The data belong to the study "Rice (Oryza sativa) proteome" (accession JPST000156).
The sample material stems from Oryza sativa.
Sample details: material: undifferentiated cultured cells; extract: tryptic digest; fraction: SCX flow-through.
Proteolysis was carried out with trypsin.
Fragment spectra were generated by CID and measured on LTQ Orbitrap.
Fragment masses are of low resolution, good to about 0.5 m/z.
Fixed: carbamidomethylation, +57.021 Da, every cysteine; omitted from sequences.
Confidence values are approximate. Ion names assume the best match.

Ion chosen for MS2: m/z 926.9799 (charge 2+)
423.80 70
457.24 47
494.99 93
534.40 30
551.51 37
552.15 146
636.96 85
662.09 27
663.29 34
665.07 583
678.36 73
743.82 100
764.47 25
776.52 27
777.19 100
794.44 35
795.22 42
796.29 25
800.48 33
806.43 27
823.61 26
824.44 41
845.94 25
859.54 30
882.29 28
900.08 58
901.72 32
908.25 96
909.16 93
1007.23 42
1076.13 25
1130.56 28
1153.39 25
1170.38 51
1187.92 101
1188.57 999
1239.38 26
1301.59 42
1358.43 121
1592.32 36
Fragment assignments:
  777.19 y_7
  1188.57 y_11
  1301.59 y_12 +I
  1358.43 y_13 +G
  743.82 y_15(2+) +GA
  800.48 y_16(2+) +L
  494.99 b_6
  552.15 b_7 +G
  665.07 b_8 +I
  1170.38 y_11-18
  636.96 a_8
Assignment: (pyro)-QAALGAGIPNTVVCSAVNK
Estimated confidence: 99%
Modified residues: cyclisation to pyroglutamate on the N-terminus
Formula: C79H133N23O26S
Mass error: -3.3 ppm
Explained intensity: 66%
Cleavages seen: 6 of 18
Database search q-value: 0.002
Neutral mass: 1851.945 Da